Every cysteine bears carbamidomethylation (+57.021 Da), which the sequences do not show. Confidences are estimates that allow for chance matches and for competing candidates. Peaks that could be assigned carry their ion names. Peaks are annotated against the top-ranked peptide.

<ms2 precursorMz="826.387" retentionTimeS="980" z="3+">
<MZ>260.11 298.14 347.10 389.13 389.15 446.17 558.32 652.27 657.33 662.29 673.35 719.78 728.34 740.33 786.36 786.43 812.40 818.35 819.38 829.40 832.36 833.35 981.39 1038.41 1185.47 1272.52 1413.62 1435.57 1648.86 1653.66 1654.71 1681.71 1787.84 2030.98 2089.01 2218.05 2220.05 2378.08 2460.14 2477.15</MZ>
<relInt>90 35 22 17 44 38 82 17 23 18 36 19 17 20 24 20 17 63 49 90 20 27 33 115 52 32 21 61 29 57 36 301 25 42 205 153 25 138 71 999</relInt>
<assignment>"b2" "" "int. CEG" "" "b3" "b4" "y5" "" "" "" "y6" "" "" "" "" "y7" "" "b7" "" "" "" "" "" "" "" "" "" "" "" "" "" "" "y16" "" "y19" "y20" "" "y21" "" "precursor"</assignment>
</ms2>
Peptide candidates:
* VCEGPFQSQEGTIEEIDPEKGK (fairly high)
Modifications: only the fixed ones | Formula: C105H165N27O40S | Monoisotopic mass: 2476.1428 Da | Intensity explained: 60% | Bond coverage: 9 of 21 | From protein: Transcription termination/antitermination protein NusG (nusG, B2UQY7) | Organism: Akkermansia muciniphila | Stretches of unproven order: P5-F6, S8-E15, P18-K22

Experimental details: Sample source (organism): Akkermansia muciniphila ATCC BAA-835. Recorded for this sample: strain: ATCC BAA-835; treatment: monoculture; medium: BHI base medium; material: cell pellet; time: 24 h. The protein sample was treated with trypsin for digestion. Acquired on timsTOF Pro.